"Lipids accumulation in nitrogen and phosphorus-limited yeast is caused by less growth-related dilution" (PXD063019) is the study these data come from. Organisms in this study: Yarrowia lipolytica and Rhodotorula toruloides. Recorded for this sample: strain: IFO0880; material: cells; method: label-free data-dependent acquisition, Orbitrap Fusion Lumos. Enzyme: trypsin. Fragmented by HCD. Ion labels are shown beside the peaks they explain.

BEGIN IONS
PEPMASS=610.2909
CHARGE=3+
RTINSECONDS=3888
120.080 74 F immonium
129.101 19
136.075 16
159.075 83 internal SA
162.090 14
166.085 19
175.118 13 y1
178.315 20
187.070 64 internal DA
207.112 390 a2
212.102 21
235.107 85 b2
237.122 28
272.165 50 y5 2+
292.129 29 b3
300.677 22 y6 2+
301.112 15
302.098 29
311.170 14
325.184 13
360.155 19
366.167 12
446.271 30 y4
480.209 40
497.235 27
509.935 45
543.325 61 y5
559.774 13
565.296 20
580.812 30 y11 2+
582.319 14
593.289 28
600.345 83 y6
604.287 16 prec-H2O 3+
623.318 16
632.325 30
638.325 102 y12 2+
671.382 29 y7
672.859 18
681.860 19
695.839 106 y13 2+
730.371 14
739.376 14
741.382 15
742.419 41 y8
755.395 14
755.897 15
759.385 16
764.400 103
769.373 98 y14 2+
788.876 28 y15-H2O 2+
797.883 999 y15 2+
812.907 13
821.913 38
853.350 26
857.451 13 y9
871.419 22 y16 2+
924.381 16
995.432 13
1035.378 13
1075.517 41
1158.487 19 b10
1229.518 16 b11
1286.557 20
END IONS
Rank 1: SFGFDDRFDAAGPSALR, probability 99%
Modified residues: none
Elemental formula: C81H117N23O26
Calculated monoisotopic mass: 1827.8540 Da
Mass error: -1.7 ppm
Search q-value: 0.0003
Stretches of unproven order: R7-F8, S14-L16